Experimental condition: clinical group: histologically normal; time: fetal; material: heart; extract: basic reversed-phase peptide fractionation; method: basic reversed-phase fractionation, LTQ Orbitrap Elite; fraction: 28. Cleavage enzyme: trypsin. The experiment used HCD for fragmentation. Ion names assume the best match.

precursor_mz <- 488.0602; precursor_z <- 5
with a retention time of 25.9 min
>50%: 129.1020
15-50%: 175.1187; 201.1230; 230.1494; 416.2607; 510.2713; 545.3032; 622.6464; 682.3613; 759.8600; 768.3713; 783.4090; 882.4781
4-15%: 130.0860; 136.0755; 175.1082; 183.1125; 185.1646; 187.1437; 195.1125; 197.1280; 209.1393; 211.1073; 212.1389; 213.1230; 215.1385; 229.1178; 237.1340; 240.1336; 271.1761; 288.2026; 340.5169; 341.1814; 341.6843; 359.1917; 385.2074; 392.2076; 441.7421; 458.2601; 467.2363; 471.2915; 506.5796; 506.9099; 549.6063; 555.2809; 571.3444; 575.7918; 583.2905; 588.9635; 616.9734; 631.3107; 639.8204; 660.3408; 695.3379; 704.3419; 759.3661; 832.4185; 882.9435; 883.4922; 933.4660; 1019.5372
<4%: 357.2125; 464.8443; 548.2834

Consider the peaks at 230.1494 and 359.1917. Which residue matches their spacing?
The residue mass of glutamate (E) is 129.0426, which matches the gap of 129.0423.

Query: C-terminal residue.
The residue is arginine (R).

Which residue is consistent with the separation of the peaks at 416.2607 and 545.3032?
Subtraction gives 129.0425, which matches the residue mass of glutamate (E) (129.0426).

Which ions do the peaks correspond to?
783.4090: y6 | 201.1230: internal-VT | 175.1187: y1 | 545.3032: y4 | 622.6464: y15(3+) | 230.1494: b2 | 759.8600: y12-17(2+) | 768.3713: y12(2+) | 510.2713: y8(2+) | 882.4781: y7 | 682.3613: y5 | 416.2607: y3 | 458.2601: b4 | 555.2809: y13(3+) | 660.3408: y16(3+) | 704.3419: y11(2+) | 588.9635: y14(3+) | 183.1125: internal-VT-18 | 832.4185: y13(2+) | 441.7421: y7(2+) | 229.1178: internal-EV | 359.1917: b3 | 341.6843: y5(2+) | 392.2076: y6(2+) | 271.1761: y2-17 | 288.2026: y2 | 575.7918: y9(2+) | 212.1389: b2-18 | 1019.5372: y8 | 882.9435: y14(2+) | 759.3661: y12-18(2+) | 571.3444: b5 | 341.1814: b3-18 | 209.1393: internal-HV-28 | 631.3107: y10-17(2+) | 215.1385: internal-IT | 237.1340: internal-HV | 695.3379: y11-18(2+) | 213.1230: b2-17 | 340.5169: y8(3+) | 187.1437: internal-IT-28 | 933.4660: y15(2+) | 639.8204: y10(2+) | 197.1280: internal-IT-18 | 211.1073: internal-EV-18 | 357.2125: internal-KEV

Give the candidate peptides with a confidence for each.
1. TKEVITTKQEQMHVTHEQIR: 99%

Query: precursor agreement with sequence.
The mass error is +2.3 ppm, as the calculated m/z is 488.0591.

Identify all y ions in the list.
y1, y2, y3, y4, y5, y6, y7, y8, y9, y10, y11, y12, y13, y14, y15 and y16.

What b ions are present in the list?
b2, b3, b4 and b5.

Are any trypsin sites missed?
Cleavage did not occur after K2 and K8; the total is 2.